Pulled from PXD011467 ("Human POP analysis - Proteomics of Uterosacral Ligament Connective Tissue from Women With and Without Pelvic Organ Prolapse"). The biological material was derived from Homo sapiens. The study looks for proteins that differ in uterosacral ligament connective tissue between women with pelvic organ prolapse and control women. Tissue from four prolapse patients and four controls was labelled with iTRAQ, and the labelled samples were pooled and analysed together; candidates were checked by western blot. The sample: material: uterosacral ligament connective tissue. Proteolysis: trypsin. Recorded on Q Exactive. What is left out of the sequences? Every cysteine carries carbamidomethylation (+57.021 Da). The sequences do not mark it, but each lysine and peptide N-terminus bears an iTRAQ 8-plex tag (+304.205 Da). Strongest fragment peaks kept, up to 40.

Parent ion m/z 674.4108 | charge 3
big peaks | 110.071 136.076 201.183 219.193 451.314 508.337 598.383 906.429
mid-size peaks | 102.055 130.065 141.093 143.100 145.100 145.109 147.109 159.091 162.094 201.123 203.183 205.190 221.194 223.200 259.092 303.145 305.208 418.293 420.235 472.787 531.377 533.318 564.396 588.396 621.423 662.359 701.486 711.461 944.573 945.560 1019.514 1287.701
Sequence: LLGLNELDDLLGK, 0.99
Molecular formula: C77[13C]14H157N21[15N]2O27
Theoretical neutral mass: 2020.2030 Da
Share of listed intensity explained: 33%
Backbone bonds with an ion: 9 of 12
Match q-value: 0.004
Protein match: Plakophilin-4 (PKP4, Q99569)
Protein positions: 762-774
Precursor neutral mass: 2020.211 Da
Order taken from the database: N5-E6, L7-D9
Fragment assignments:
m/z 451.31: y1
m/z 508.34: y2
m/z 418.29: b1
m/z 305.21: tag ion
m/z 621.42: y3
m/z 531.38: b2
m/z 944.57: b6
m/z 102.06: immonium E
m/z 588.40: b3
m/z 701.49: b4
m/z 1287.70: b9